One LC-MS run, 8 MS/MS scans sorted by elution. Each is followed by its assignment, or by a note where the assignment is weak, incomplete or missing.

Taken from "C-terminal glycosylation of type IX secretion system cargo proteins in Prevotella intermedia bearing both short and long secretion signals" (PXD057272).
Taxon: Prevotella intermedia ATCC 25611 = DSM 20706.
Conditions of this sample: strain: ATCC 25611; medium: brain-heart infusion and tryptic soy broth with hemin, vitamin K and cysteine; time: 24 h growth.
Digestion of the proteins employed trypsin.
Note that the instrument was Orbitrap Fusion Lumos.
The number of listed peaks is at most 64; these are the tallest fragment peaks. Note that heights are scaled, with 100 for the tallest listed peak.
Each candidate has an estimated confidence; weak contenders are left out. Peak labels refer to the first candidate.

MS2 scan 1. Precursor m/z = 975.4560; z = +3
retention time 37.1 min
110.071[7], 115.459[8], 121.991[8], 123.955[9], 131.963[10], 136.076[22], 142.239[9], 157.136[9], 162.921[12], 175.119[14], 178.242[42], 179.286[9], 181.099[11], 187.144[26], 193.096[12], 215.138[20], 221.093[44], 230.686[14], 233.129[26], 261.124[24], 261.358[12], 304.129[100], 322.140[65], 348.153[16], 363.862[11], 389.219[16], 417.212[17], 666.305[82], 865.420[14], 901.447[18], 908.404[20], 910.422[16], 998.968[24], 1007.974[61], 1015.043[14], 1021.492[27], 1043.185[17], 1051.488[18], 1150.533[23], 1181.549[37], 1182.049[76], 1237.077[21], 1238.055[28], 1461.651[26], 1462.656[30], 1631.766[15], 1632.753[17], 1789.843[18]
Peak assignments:
m/z 175.119: y1+ +R
m/z 666.305: y5+
m/z 908.404: y7+ +NQ
m/z 1021.492: y8+ +L
m/z 1150.533: y9+ +E
m/z 1461.651: y12+ +SSH
m/z 1631.766: y14+ +GL
m/z 1789.843: y16+ +GT
m/z 1007.974: y19++ +PGA
m/z 1051.488: y20++ +S
m/z 1181.549: y22++ +PY
m/z 221.093: b2+ +GY
m/z 322.140: b3+ +T
m/z 910.422: b8+
m/z 998.968: y19-H2O++
m/z 1237.077: y23-NH3++
m/z 304.129: b3-H2O+
m/z 417.212: b4-H2O+
m/z 193.096: a2+
m/z 187.144: internal-TI-CO
m/z 215.138: internal-TI
m/z 233.129: internal-PY-CO
m/z 261.124: internal-PY
m/z 348.153: internal-PYS
m/z 110.071: immonium H
m/z 136.076: immonium Y
m/z 1182.049: y22++ isotope
m/z 1462.656: y12+ isotope
Sequences that fit:
#1 GYTIQPYSPGAGTGLSSHELNQPGC(pam)YR 70%
#2 another sequence or form 30%

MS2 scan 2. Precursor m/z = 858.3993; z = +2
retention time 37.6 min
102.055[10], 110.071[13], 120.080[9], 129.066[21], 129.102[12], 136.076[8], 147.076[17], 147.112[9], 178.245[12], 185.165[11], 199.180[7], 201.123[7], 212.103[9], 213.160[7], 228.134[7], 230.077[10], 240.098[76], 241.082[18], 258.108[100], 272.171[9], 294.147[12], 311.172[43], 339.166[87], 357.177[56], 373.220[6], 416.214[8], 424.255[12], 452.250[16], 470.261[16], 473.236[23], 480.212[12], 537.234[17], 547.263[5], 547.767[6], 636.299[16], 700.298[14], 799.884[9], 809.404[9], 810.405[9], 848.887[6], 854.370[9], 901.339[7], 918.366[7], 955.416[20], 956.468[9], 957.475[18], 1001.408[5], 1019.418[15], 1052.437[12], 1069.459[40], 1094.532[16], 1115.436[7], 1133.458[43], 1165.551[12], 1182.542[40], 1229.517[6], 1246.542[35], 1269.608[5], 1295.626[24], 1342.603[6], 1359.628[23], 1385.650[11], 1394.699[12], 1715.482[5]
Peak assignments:
m/z 147.112: y1+ +K
m/z 294.147: y2+ +M(ox)
m/z 480.212: y4+ +GE
m/z 537.234: y5+ +G
m/z 700.298: y6+ +Y
m/z 918.366: y7+ +W(diox)
m/z 1019.418: y8+ +T
m/z 1133.458: y9+ +N
m/z 1246.542: y10+ +I
m/z 1359.628: y11+ +I
m/z 258.108: b2+ +EQ
m/z 357.177: b3+ +V
m/z 470.261: b4+ +I
m/z 129.102: y1-H2O+
m/z 416.214: y4-CH4SO+
m/z 473.236: y5-CH4SO+
m/z 636.299: y6-CH4SO+
m/z 854.370: y7-CH4SO+
m/z 901.339: y7-NH3+
m/z 955.416: y8-CH4SO+
m/z 1001.408: y8-H2O+
m/z 1069.459: y9-CH4SO+
m/z 1182.542: y10-CH4SO+
m/z 1229.517: y10-NH3+
m/z 1295.626: y11-CH4SO+
m/z 1342.603: y11-NH3+
m/z 1394.699: y12-CH4SO+
m/z 240.098: b2-H2O+
m/z 241.082: b2-NH3+
m/z 339.166: b3-H2O+
m/z 452.250: b4-H2O+
m/z 102.055: a1+
m/z 185.165: internal-VI-CO
m/z 213.160: internal-VI
m/z 228.134: internal-QV
m/z 136.076: immonium Y
Sequences that fit:
#1 EQVIINTW(diox)YGGEM(ox)K 90%

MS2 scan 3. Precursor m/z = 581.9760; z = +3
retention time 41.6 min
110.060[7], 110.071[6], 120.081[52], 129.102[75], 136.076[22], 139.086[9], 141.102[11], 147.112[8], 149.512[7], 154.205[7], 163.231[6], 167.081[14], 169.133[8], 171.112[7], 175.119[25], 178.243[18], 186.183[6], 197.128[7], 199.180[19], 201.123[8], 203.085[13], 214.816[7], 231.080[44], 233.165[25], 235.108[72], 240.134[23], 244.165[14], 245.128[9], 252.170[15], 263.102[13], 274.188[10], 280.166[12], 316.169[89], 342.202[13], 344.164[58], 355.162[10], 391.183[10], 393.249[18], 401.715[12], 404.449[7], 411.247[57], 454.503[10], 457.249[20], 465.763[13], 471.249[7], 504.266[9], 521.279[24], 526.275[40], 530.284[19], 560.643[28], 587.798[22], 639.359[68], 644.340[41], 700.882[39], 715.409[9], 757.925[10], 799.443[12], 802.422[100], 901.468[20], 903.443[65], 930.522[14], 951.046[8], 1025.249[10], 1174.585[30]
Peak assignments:
m/z 175.119: y1+ +R
m/z 274.188: y2+ +V
m/z 411.247: y3+ +H
m/z 526.275: y4+ +D
m/z 639.359: y5+ +L
m/z 802.422: y6+ +Y
m/z 401.715: y6++
m/z 930.522: y7+ +K
m/z 465.763: y7++
m/z 530.284: y8++ +E
m/z 1174.585: y9+ +D
m/z 587.798: y9++
m/z 644.340: y10++ +I
m/z 700.882: y11++ +L
m/z 231.080: b2+ +(ac)-MG
m/z 344.164: b3+ +L
m/z 457.249: b4+ +L
m/z 521.279: y8-H2O++
m/z 203.085: a2+
m/z 316.169: a3+
m/z 171.112: internal-GL
m/z 342.202: internal-LID
m/z 471.249: internal-LIDE
m/z 110.071: immonium H
m/z 136.076: immonium Y
Sequences that fit:
#1 (ac)-MGLLIDEKYLDHVR 85%
#2 another sequence or form 15%

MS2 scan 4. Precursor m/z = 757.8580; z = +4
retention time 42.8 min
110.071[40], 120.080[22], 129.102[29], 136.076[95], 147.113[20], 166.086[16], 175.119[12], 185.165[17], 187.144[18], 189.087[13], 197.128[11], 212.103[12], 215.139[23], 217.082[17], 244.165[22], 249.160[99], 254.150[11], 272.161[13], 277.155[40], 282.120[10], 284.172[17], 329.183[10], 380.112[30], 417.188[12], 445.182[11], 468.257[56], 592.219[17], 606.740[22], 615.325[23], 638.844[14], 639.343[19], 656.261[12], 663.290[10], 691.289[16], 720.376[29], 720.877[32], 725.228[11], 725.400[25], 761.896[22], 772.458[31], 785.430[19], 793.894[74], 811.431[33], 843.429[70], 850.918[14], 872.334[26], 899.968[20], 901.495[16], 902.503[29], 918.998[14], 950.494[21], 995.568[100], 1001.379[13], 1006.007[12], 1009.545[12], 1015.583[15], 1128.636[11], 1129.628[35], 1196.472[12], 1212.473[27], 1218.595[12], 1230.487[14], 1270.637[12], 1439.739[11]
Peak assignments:
m/z 147.113: y1+ +K
m/z 284.172: y2+ +H
m/z 468.257: y4+ +PS
m/z 615.325: y5+ +F
m/z 785.430: y7+ +GL
m/z 995.568: y9+ +PL
m/z 638.844: y12++ +SGH
m/z 1439.739: y13+ +Y
m/z 720.376: y13++
m/z 793.894: y14++ +M(ox)
m/z 843.429: y15++ +V
m/z 899.968: y16++ +L
m/z 950.494: y17++ +T
m/z 277.155: b2+ +YL
m/z 656.261: b5+ +SEM(diox)
m/z 872.334: b7+ +TD
m/z 1001.379: b8+ +E
m/z 1230.487: b10+ +QT
m/z 129.102: y1-H2O+
m/z 761.896: y14-CH4SO++
m/z 811.431: y15-CH4SO++
m/z 1006.007: y18-NH3++
m/z 1212.473: b10-H2O+
m/z 249.160: a2+
m/z 187.144: internal-TL-CO
m/z 189.087: internal-SE-CO
m/z 197.128: internal-TL-H2O
m/z 215.139: internal-TL
m/z 217.082: internal-SE
m/z 282.120: internal-SGH
m/z 380.112: internal-SEM(diox)
m/z 445.182: internal-YSGH
m/z 110.071: immonium H
m/z 120.080: immonium F
m/z 136.076: immonium Y
m/z 639.343: y12++ isotope
m/z 720.877: y13++ isotope
Sequences that fit:
#1 YLSEM(diox)TDEQTLVM(ox)YSGHPLGLFPSHK 85%
#2 another sequence or form 15%

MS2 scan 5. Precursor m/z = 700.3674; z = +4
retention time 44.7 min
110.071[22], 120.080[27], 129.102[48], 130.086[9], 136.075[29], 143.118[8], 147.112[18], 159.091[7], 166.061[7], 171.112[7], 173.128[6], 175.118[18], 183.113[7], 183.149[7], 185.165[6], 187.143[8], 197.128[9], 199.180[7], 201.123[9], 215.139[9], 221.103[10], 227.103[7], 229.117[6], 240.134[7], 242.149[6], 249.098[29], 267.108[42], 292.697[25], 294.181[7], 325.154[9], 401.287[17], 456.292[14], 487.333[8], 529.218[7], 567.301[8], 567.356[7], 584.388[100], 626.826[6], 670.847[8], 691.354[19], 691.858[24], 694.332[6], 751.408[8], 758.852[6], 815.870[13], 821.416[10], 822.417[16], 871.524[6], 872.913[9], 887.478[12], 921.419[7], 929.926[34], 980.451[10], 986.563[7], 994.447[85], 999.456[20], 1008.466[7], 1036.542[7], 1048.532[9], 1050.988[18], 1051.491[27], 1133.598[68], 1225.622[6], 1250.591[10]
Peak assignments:
m/z 147.112: y1+ +K
m/z 487.333: y4+ +AIR
m/z 584.388: y5+ +P
m/z 292.697: y5++
m/z 626.826: y21++++
m/z 1008.466: b8+
m/z 1250.591: b10+ +EL
m/z 694.332: b11++ +H
m/z 758.852: b12++ +E
m/z 815.870: b13++ +N
m/z 929.926: b15++ +LD
m/z 994.447: b16++ +E
m/z 1050.988: b17++ +L
m/z 129.102: y1-H2O+
m/z 130.086: y1-NH3+
m/z 567.356: y5-NH3+
m/z 921.419: b15-NH3++
m/z 110.071: immonium H
m/z 159.091: immonium W
m/z 1051.491: b17++ isotope
Sequences that fit:
#1 RHEQGWVDELHENLDELIPAIRK picked at isotope +1 99%

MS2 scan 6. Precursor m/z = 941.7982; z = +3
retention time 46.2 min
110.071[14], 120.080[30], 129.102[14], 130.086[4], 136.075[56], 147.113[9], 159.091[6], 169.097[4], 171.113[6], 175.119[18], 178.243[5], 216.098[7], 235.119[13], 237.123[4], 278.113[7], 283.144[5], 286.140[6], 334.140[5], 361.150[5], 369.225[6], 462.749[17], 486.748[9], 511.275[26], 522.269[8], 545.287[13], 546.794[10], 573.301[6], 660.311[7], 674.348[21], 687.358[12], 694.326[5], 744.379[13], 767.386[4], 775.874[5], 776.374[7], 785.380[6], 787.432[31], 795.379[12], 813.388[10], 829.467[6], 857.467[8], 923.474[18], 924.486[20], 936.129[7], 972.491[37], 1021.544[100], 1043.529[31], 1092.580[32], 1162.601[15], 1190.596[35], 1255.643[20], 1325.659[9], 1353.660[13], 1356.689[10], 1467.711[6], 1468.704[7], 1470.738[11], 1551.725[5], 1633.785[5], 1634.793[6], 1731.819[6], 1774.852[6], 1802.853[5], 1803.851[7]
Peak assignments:
m/z 175.119: y1+ +R
m/z 674.348: y5+
m/z 787.432: y6+ +I
m/z 924.486: y7+ +H
m/z 462.749: y7++
m/z 1021.544: y8+ +P
m/z 511.275: y8++
m/z 1092.580: y9+ +A
m/z 546.794: y9++
m/z 1255.643: y10+ +Y
m/z 1356.689: y11+ +T
m/z 1470.738: y12+ +N
m/z 1633.785: y13+ +Y
m/z 687.358: b6+
m/z 744.379: b7+ +G
m/z 857.467: b8+ +I
m/z 972.491: b9+ +D
m/z 486.748: b9++
m/z 1043.529: b10+ +A
m/z 522.269: b10++
m/z 1190.596: b11+ +F
m/z 1353.660: b12+ +Y
m/z 1467.711: b13+ +N
m/z 1731.819: b15+ +TY
m/z 1802.853: b16+ +A
m/z 1551.725: b14-NH3+
m/z 775.874: b14-H2O++
m/z 829.467: a8+
m/z 1162.601: a11+
m/z 1325.659: a12+
m/z 1774.852: a16+
m/z 936.129: precursor-NH3+++
m/z 169.097: internal-AP
m/z 171.113: internal-GI
m/z 216.098: internal-NT
m/z 235.119: internal-PH
m/z 278.113: internal-YN
m/z 286.140: internal-GID
m/z 334.140: internal-DAF
m/z 361.150: internal-W(ox)AS
m/z 110.071: immonium H
m/z 120.080: immonium F
m/z 136.075: immonium Y
m/z 159.091: immonium W
m/z 776.374: b14-H2O++ isotope
m/z 1468.704: b13+ isotope
m/z 1634.793: y13+ isotope
m/z 1803.851: b16+ isotope
Sequences that fit:
#1 RW(ox)ASGIGIDAFYNTYAPHIEQLER 70%
#2 another sequence or form 30%

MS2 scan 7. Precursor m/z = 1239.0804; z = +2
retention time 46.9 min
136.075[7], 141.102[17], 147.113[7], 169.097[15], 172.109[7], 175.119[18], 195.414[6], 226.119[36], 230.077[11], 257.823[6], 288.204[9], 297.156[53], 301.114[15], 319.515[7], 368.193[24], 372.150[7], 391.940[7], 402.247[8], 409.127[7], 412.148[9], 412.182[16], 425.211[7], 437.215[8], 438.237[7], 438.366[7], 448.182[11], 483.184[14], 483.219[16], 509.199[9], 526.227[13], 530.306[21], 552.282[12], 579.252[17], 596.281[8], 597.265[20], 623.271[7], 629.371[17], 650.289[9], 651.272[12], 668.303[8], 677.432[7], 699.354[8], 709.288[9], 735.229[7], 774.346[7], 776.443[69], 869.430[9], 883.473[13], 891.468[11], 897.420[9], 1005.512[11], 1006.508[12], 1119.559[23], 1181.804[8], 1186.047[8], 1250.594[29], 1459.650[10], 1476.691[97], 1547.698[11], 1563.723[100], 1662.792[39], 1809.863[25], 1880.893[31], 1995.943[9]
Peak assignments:
m/z 175.119: y1+ +R
m/z 288.204: y2+ +L
m/z 402.247: y3+ +N
m/z 530.306: y4+ +Q
m/z 629.371: y5+ +V
m/z 776.443: y6+ +F
m/z 891.468: y7+ +D
m/z 1005.512: y8+ +N
m/z 1119.559: y9+ +N
m/z 1250.594: y10+ +M
m/z 1476.691: y12+ +PE
m/z 1563.723: y13+ +S
m/z 1662.792: y14+ +V
m/z 1809.863: y15+ +F
m/z 1880.893: y16+ +A
m/z 169.097: b2+ +AP
m/z 297.156: b3+ +Q
m/z 368.193: b4+ +A
m/z 483.219: b5+ +S(fo)
m/z 597.265: b6+ +N
m/z 668.303: b7+ +A
m/z 579.252: b6-H2O+
m/z 650.289: b7-H2O+
m/z 651.272: b7-NH3+
m/z 897.420: b9-NH3+
m/z 141.102: a2+
m/z 226.119: internal-PQ
m/z 230.077: internal-S(fo)N
m/z 301.114: internal-AS(fo)N
m/z 372.150: internal-AS(fo)NA
m/z 412.182: internal-PQAS(fo)
m/z 448.182: internal-S(fo)NAF
m/z 526.227: internal-PQAS(fo)N
m/z 1006.508: y8+ isotope
Sequences that fit:
#1 APQAS(fo)NAFVSPEMNNDFVQNLR 80%
#2 another sequence or form 20%

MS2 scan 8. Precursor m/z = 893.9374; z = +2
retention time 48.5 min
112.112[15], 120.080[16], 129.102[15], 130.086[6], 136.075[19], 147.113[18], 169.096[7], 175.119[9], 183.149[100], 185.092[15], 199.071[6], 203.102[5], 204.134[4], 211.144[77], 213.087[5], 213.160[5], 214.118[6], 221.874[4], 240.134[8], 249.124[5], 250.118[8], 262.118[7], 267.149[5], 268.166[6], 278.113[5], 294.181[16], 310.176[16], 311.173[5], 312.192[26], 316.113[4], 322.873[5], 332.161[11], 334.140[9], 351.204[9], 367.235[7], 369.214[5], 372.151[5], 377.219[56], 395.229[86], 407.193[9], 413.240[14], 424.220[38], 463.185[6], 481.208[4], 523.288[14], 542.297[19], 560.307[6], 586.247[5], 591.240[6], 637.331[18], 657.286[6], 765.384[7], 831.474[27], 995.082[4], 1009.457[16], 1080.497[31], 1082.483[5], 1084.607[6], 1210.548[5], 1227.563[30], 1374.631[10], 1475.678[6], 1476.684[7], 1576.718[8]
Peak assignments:
m/z 147.113: y1+ +K
m/z 310.176: y2+ +Y
m/z 424.220: y3+ +N
m/z 523.288: y4+ +V
m/z 637.331: y5+ +N
m/z 765.384: y6+ +Q
m/z 1009.457: y8+ +DE
m/z 1080.497: y9+ +A
m/z 1227.563: y10+ +F
m/z 1374.631: y11+ +F
m/z 1475.678: y12+ +T
m/z 1576.718: y13+ +T
m/z 211.144: b2+ +(+26)-AL
m/z 312.192: b3+ +T
m/z 413.240: b4+ +T
m/z 560.307: b5+ +F
m/z 129.102: y1-H2O+
m/z 130.086: y1-NH3+
m/z 407.193: y3-NH3+
m/z 294.181: b3-H2O+
m/z 395.229: b4-H2O+
m/z 542.297: b5-H2O+
m/z 183.149: a2+
m/z 185.092: internal-TT-H2O
m/z 203.102: internal-TT
m/z 214.118: internal-NV
m/z 249.124: internal-TF
m/z 250.118: internal-NY-CO
m/z 278.113: internal-NY
m/z 316.113: internal-ADE
m/z 334.140: internal-FAD
m/z 372.151: internal-EQN
m/z 463.185: internal-FADE
m/z 481.208: internal-FFAD
m/z 120.080: immonium F
m/z 136.075: immonium Y
m/z 1476.684: y12+ isotope
Sequences that fit:
#1 (+26)-ALTTFFADEQNVNYK 85%
#2 another sequence or form 15%